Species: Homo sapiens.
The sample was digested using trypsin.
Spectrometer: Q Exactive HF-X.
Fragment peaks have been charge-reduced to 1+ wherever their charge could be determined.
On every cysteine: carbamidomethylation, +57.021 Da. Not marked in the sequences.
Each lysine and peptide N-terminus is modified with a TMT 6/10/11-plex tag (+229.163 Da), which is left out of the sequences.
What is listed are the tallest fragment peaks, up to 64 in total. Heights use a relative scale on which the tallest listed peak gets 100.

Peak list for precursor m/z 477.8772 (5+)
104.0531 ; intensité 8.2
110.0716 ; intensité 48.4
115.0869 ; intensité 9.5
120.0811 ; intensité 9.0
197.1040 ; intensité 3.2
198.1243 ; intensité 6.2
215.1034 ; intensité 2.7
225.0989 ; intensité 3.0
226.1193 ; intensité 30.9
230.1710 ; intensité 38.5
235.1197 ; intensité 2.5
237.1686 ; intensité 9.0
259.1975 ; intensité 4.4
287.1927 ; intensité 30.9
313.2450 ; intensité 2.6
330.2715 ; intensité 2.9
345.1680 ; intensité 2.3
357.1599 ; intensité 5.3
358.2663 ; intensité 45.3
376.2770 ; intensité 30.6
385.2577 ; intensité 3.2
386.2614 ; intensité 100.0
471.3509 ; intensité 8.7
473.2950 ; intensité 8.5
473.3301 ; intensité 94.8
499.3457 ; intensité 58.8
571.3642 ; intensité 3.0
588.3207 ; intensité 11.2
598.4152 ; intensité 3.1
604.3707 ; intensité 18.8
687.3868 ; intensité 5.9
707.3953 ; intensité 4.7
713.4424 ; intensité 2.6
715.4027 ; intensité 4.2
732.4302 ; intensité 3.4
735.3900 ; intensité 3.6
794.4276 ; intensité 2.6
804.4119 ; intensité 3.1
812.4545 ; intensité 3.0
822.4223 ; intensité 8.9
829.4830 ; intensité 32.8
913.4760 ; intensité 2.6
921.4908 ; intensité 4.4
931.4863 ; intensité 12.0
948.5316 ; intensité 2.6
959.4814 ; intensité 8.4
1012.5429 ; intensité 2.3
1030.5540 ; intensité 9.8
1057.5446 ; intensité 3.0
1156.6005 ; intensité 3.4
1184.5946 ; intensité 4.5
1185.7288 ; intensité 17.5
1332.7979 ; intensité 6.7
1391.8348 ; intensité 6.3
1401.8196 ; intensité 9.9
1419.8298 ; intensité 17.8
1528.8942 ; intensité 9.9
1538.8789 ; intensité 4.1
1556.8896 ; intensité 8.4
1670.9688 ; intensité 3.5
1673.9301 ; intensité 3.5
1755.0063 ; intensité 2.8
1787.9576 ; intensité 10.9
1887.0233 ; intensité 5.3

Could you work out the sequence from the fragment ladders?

The neutral mass is 2384.350 Da for the 5+ precursor at m/z 477.8772.

With water plus a proton (19.018) as the starting point, the y ladder from the C-terminus reads:
y1 376.2770: +357.2592 = K(+229.16)
y2 473.3301: +97.0531 = P
y3 604.3707: +131.0406 = M
y4 732.4302: +128.0595 = Q
y5 829.4830: +97.0528 = P
y 1787.9576: +958.4746 = a stretch that the mass alone does not identify
y 1887.0233: +99.0657 = V
MH+ - last y ion: 498.33 = perhaps L/I + R, after taking off the terminal +229.16 (order unknown)

b series | from N-terminus | start H+ (1.007):
b1 287.1927: +286.1854 = G with the terminal +229.16
b2 386.2614: +99.0687 = V
b3 499.3457: +113.0843 = L/I
b4 598.4152: +99.0695 = V
b5 713.4424: +115.0272 = D
b7 1185.7288: +472.2864 = perhaps D + K(+229.16) (order unknown)
b8 1332.7979: +147.0691 = F
b9 1419.8298: +87.0319 = S
b10 1556.8896: +137.0598 = H

The steps fix GVLVD<472.2864>FSHPQMPK, where a mass stands for residues that they leave open. Each L may be isoleucine.

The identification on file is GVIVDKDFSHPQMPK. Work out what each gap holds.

- K[TMT6plex]D: calculated 472.285, observed 472.2864
Its calculated mass is 2384.349 Da, and the precursor gives 2384.350.

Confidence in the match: almost certain
Labelled peaks: immonium M at 104.0531, immonium H at 110.0716, immonium F at 120.0811, internal SH-CO at 197.1040, internal PQ-CO at 198.1243, internal VD at 215.1034, internal SH at 225.0989, internal PQ at 226.1193, intact tag at 230.1710, internal HP at 235.1197, y2++ at 237.1686, a1 at 259.1975, b1 at 287.1927, internal PQM at 357.1599, a2 at 358.2663, y1 at 376.2770, b2 at 386.2614, a3 at 471.3509, internal DK at 473.2950, y2 at 473.3301, b3 at 499.3457, internal DKD at 588.3207, b4 at 598.4152, y3 at 604.3707, internal VDKD at 687.3868, internal KDFS at 707.3953, b5 at 713.4424, y4-NH3 at 715.4027, y4 at 732.4302, internal DKDF at 735.3900, y5-NH3 at 812.4545, y5 at 829.4830, b7 at 1185.7288, b8 at 1332.7979, a9 at 1391.8348, b9-H2O at 1401.8196, b9 at 1419.8298, a10 at 1528.8942, b10-H2O at 1538.8789, b10 at 1556.8896, y11 at 1787.9576, y12 at 1887.0233